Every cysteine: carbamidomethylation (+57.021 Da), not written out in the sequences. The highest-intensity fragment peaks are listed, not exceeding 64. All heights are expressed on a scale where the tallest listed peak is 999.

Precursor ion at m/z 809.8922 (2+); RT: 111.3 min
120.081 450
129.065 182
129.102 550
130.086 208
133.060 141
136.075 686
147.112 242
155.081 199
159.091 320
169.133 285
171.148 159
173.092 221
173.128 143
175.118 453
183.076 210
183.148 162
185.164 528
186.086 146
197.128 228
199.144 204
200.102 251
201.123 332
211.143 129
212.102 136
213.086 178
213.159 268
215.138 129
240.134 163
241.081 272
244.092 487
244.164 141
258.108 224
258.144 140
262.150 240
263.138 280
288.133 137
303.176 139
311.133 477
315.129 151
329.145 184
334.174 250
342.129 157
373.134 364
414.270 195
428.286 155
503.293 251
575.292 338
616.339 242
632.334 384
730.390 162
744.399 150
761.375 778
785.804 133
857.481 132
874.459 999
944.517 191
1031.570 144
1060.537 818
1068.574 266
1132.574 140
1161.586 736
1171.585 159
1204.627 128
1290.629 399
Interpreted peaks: imm(W) = 159.091, a(2) = 173.092, y(1) = 175.118, b(2)-H2O = 183.076, y(2) = 262.150, b(3)-H2O = 311.133, b(3) = 329.145, y(4) = 503.293, y(5) = 632.334, y(6) = 761.375, y(7) = 874.459, y(8) = 1060.537, y(9) = 1161.586, y(10) = 1290.629
What it could be:
1) EAQETWLEEQLSR (confidence 0.99)
Monoisotopic mass: 1617.7635 Da
Precursor error: +3.9 ppm
Bond coverage: 9 of 12
From protein: Serine/threonine-protein phosphatase CPPED1 (cpped1, A0A671V3D7)
Protein's organism: Sparus aurata
Measured neutral mass: 1617.770 Da

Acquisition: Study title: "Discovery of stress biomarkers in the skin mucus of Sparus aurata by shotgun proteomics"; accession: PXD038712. The sample material stems from Sparus aurata. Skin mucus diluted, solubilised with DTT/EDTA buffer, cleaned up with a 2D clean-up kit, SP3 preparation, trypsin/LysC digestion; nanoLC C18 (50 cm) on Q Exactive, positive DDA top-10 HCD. Recorded for this sample: material: skin mucus; treatment: hypoxia. Enzyme used for proteolysis: trypsin. Measurements were performed with Q Exactive as the instrument.